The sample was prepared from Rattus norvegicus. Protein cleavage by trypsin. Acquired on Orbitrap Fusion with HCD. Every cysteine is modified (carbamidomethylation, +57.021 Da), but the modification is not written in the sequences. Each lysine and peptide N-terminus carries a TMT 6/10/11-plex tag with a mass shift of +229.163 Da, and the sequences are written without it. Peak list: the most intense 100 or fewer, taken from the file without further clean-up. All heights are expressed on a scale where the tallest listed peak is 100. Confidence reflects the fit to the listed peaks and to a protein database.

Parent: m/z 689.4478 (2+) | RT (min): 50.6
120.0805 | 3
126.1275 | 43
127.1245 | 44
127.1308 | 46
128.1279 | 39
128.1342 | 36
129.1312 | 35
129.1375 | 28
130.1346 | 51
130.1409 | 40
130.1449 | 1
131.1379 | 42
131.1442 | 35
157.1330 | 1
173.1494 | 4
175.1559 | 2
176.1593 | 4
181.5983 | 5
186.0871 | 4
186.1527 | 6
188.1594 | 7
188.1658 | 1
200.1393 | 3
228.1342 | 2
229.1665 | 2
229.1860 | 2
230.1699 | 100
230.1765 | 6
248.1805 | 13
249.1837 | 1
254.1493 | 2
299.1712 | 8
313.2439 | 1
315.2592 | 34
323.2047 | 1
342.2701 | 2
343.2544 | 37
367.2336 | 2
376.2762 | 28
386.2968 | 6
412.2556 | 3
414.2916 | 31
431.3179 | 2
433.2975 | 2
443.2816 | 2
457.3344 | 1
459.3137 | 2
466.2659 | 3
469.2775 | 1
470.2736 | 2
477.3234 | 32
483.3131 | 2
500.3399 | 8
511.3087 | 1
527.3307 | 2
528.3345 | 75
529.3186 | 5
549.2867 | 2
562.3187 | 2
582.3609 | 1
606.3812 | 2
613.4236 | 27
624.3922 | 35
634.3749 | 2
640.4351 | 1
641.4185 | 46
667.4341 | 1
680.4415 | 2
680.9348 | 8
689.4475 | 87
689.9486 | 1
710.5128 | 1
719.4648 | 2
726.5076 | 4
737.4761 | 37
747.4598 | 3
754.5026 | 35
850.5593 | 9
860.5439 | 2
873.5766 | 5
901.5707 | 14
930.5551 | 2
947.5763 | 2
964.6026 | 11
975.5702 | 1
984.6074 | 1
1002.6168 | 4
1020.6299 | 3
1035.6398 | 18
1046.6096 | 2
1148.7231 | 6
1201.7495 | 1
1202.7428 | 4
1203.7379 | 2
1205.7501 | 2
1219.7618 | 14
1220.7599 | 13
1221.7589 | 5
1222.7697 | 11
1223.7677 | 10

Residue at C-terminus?
K (lysine).

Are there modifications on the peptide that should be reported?
The answer is no.

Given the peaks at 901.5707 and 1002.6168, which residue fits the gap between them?
The observed gap, 101.0461, agrees with the residue mass of threonine (T), 101.0477.

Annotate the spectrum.
* 376.2762 = y1
* 477.3234 = y2
* 624.3922 = y3
* 737.4761 = y4
* 850.5593 = y5
* 964.6026 = y6
* 1035.6398 = y7
* 343.2544 = b1
* 414.2916 = b2
* 528.3345 = b3
* 641.4185 = b4
* 754.5026 = b5
* 901.5707 = b6
* 1002.6168 = b7
* 459.3137 = y2-H2O
* 606.3812 = y3-H2O
* 719.4648 = y4-H2O
* 947.5763 = y6-NH3
* 511.3087 = b3-NH3
* 984.6074 = b7-H2O
* 315.2592 = a1
* 386.2968 = a2
* 500.3399 = a3
* 613.4236 = a4
* 726.5076 = a5
* 873.5766 = a6
* 680.4415 = prec-H2O++
* 680.9348 = prec-NH3++
* 689.4475 = prec++
* 186.0871 = int AN
* 200.1393 = int NI-CO
* 228.1342 = int NI
* 299.1712 = int ANI
* 412.2556 = int ANIL
* 120.0805 = immonium F
* 230.1699 = cleaved tag
* 126.1275 = reporter
* 127.1245 = reporter
* 127.1308 = reporter
* 128.1279 = reporter
* 128.1342 = reporter
* 129.1312 = reporter
* 129.1375 = reporter
* 130.1346 = reporter
* 130.1409 = reporter
* 130.1449 = reporter
* 131.1379 = reporter
* 131.1442 = reporter
* 689.9486 = prec++ isotope

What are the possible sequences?
LANILFTK
Probability correct: 99%